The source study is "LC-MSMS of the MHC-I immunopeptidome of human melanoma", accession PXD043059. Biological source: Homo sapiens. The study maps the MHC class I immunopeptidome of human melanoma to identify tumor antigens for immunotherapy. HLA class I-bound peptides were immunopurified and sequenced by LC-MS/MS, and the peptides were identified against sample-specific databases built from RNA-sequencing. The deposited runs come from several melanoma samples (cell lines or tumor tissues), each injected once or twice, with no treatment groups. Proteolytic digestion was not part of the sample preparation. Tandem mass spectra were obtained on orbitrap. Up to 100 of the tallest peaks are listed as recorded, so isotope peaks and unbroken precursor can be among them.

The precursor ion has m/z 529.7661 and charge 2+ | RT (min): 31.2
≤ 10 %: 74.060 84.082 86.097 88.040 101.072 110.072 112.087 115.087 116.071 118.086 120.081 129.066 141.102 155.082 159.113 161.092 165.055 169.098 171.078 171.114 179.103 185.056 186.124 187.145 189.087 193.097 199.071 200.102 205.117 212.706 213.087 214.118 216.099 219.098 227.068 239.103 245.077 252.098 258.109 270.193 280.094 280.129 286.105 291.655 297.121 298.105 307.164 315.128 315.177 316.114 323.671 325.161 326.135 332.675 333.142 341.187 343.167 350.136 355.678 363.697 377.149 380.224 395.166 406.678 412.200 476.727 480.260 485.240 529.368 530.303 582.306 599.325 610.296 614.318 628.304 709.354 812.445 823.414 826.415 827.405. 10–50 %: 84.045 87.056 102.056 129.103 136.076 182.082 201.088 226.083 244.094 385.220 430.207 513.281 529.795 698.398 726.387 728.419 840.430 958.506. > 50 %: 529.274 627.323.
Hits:
* RLDQNVNEA, 99%
Modifications: none
Theoretical neutral mass: 1057.5152 Da
Error: +2.3 ppm
Protein: Keratinocyte-associated transmembrane protein 2 (KCT2, Q8NC54)
Location: 245-253
Order not shown by the fragments: R1-L2
Peak labels: 84.045 imm. E-H2O, 86.097 imm. L/I, 87.056 imm. N, 88.040 imm. D, 101.072 imm. Q, 102.056 imm. E, 112.087 imm. R-NH3, 201.088 y2-H2O+, 219.098 y2+, 270.193 b2+, 315.128 y3-H2O+, 316.114 y3-NH3+, 333.142 y3+, 363.697 b6++, 385.220 b3+, 412.200 b7-NH3++, 476.727 b8-NH3++, 485.240 b8++, 513.281 b4+, 599.325 a5+, 610.296 b5-NH3+, 627.323 b5+, 698.398 a6+, 709.354 b6-NH3+, 726.387 b6+, 823.414 b7-NH3+, 840.430 b7+